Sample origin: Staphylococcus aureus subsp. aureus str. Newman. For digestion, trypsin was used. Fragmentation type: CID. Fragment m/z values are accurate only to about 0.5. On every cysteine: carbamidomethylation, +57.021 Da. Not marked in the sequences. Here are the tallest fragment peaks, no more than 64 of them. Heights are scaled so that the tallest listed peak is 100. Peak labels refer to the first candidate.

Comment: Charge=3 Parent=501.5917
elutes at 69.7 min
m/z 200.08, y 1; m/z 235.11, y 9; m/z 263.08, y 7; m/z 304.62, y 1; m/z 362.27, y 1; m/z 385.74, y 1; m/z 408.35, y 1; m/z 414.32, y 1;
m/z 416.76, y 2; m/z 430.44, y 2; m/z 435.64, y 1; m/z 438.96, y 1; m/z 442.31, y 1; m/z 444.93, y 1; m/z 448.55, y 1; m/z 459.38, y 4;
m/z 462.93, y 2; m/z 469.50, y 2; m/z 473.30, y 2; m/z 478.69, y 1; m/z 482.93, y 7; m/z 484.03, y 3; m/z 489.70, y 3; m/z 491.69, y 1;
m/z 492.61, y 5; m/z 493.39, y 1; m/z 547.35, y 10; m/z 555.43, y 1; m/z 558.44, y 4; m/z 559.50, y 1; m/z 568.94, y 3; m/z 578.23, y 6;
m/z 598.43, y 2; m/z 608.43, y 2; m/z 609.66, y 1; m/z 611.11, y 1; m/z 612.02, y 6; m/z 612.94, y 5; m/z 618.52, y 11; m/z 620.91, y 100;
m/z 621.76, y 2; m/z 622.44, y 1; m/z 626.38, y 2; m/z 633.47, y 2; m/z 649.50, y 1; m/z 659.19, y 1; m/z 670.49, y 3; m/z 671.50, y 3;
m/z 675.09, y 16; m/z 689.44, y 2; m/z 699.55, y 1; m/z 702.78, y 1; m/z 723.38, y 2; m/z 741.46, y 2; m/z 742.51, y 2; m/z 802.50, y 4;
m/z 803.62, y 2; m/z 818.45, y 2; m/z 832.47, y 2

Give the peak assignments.
547.35: y10 2+
620.91: y11 2+
670.49: y12 2+
263.08: b2
675.09: b12 2+
626.38: b5-H2O
235.11: a2

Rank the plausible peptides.
YVFSFK[Label:13C(6)15N(2)]DPNANGK[Label:13C(6)15N(2)]
How sure: very strong, 99%

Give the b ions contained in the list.
b2 and b12.